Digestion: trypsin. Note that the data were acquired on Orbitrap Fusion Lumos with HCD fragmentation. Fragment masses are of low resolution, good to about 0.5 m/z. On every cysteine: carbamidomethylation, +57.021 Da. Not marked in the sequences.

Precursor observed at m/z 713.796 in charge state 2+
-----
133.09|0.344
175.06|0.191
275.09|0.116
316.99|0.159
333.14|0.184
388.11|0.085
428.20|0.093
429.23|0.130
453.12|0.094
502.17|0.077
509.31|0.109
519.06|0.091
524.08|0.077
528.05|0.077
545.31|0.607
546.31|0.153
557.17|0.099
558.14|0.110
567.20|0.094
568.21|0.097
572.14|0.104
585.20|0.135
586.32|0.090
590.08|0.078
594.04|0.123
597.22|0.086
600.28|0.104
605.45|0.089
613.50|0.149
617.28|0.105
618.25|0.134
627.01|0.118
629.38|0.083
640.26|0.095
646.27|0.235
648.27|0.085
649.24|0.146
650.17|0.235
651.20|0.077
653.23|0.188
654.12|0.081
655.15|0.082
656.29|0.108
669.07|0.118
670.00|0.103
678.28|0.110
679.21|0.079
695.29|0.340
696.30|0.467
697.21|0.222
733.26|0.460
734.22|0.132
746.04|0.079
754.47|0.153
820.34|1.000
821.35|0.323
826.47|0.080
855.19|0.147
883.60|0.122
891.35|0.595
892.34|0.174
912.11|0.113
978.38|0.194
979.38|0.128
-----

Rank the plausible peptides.
SSCNSASSTPDSAR
How sure: almost certain, 99%

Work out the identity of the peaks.
* 175.06 = b2 or y1
* 316.99 = b3-H2O
* 333.14 = y3
* 519.06 = b5-NH3
* 528.05 = y5-NH3
* 545.31 = y5
* 546.31 = y5 M+1
* 590.08 = b6-NH3
* 646.27 = y6
* 733.26 = y7
* 734.22 = y7 M+1
* 820.34 = y8
* 821.35 = y8 M+1
* 891.35 = y9
* 892.34 = y9 M+1
* 978.38 = y10